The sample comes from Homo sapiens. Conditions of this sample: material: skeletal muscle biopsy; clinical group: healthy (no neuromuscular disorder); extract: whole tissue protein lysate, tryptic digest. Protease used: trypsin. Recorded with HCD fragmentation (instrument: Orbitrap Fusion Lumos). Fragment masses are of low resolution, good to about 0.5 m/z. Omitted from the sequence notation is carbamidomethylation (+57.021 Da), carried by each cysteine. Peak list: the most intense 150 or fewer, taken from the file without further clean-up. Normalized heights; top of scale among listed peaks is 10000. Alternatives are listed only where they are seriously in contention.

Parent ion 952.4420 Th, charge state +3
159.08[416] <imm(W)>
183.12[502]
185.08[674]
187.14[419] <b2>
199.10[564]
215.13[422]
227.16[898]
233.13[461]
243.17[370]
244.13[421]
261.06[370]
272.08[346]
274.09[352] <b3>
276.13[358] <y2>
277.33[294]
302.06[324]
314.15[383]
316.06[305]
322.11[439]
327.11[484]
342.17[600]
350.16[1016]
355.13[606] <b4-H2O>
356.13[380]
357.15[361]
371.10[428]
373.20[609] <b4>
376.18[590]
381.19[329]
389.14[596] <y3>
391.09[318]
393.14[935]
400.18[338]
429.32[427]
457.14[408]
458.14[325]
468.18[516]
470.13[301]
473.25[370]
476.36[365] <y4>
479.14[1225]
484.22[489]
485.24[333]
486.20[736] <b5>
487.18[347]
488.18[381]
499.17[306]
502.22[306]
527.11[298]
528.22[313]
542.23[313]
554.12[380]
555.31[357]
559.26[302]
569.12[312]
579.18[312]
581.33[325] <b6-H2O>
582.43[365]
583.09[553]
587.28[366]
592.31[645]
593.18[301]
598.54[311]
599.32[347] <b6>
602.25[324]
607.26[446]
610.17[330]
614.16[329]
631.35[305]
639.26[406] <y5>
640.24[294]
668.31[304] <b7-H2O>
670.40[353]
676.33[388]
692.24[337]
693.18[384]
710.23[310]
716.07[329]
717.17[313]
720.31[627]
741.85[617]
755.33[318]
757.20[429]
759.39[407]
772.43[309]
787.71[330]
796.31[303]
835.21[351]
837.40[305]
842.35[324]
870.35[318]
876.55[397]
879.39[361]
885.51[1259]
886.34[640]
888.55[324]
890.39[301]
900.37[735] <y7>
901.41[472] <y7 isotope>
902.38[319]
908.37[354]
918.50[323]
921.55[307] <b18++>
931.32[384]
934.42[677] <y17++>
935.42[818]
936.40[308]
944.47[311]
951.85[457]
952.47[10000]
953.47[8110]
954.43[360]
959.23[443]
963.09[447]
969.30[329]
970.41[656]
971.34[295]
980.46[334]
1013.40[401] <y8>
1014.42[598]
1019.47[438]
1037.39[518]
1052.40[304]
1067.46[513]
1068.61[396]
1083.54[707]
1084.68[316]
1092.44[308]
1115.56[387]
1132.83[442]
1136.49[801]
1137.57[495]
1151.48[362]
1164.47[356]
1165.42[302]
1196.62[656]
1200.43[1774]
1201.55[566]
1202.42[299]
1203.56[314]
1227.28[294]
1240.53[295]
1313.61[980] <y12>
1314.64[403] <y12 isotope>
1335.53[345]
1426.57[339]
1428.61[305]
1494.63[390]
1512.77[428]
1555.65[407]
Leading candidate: ADSVILSWDVPEDNGGGEITCYSIEK as its M+1 isotope (50%); or ADSVILSWDVPEDN[Deamidated]GGGEITCYSIEK (35%); or other (15%)
Either deamidation, or the instrument picked a heavier isotope.
Protein match: Titin (TTN, Q8WZ42)
Organism: Homo sapiens